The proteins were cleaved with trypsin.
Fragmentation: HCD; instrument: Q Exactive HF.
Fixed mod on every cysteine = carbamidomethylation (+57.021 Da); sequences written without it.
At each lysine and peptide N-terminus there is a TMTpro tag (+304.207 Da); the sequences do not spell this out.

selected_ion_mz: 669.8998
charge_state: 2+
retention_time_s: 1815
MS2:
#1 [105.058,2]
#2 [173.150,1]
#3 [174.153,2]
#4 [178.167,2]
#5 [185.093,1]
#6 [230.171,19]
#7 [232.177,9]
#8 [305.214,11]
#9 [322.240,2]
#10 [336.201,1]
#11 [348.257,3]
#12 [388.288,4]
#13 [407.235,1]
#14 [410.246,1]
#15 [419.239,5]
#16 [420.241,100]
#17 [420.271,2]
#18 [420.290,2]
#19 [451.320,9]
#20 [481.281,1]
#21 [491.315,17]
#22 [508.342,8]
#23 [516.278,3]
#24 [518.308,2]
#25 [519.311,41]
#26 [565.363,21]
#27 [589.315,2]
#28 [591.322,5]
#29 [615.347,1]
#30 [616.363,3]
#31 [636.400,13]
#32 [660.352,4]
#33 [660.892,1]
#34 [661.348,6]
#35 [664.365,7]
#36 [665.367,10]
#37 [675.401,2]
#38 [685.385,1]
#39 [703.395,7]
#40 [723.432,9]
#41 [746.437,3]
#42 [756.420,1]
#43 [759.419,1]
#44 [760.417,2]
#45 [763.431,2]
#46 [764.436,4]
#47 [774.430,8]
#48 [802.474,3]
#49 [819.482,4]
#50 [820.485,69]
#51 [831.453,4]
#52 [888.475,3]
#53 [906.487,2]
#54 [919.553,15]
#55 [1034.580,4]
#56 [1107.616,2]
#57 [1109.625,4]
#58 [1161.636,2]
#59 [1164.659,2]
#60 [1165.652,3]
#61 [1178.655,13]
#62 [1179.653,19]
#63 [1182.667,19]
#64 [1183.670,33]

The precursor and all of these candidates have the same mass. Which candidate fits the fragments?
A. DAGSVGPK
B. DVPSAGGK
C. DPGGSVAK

Result: B, DVPSAGGK.

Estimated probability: 99%
Identified fragments: y1 at 451.320, y2 at 508.342, y3 at 565.363, y4 at 636.400, y5 at 723.432, y6 at 820.485, y7 at 919.553, b1 at 420.241, b2 at 519.311, b3 at 616.363, b4 at 703.395, b5 at 774.430, b6 at 831.453, b7 at 888.475, y6-18 at 802.474, b4-18 at 685.385, b5-18 at 756.420, a2 at 491.315, a4 at 675.401, a5 at 746.437, prec-18^2+ at 660.892, int PS at 185.093, intact tag at 305.214